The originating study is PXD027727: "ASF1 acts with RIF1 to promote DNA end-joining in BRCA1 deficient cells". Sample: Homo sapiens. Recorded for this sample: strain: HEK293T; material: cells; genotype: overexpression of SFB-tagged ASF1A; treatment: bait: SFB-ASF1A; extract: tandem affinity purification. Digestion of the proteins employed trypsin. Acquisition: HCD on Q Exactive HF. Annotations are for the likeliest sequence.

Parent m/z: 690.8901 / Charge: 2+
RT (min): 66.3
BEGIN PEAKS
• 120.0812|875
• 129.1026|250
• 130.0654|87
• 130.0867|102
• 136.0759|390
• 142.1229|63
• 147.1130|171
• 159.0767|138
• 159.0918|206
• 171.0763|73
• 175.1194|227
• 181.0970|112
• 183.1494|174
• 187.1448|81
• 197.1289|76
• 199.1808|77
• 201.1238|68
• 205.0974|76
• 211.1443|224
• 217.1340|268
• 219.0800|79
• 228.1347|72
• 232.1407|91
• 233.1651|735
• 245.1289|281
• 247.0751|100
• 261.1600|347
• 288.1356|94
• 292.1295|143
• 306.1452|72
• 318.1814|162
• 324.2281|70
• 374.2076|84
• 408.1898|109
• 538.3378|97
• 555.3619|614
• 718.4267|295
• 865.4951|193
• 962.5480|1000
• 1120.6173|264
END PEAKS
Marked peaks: 175.12 = y1, 232.14 = y2, 555.36 = y5, 718.43 = y6, 865.50 = y7, 962.55 = y8, 1120.62 = y10, 261.16 = b2, 318.18 = b3, 538.34 = y5-NH3, 233.17 = a2, 159.08 = int. GT, 183.15 = int. PL-CO, 205.10 = int. FG, 211.14 = int. PL, 217.13 = int. PF-CO, 245.13 = int. PF, 288.14 = int. FGT-H2O, 306.15 = int. FGT, 324.23 = int. PLI, 374.21 = int. YPL, 408.19 = int. PFY, 120.08 = imm F, 136.08 = imm Y
Leading candidate: LFGTPFYPLIGR (0.99)
Mods: none
Bond coverage: 8 of 11
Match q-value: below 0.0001
From protein: Terminal uridylyltransferase 4 (TUT4, Q5TAX3)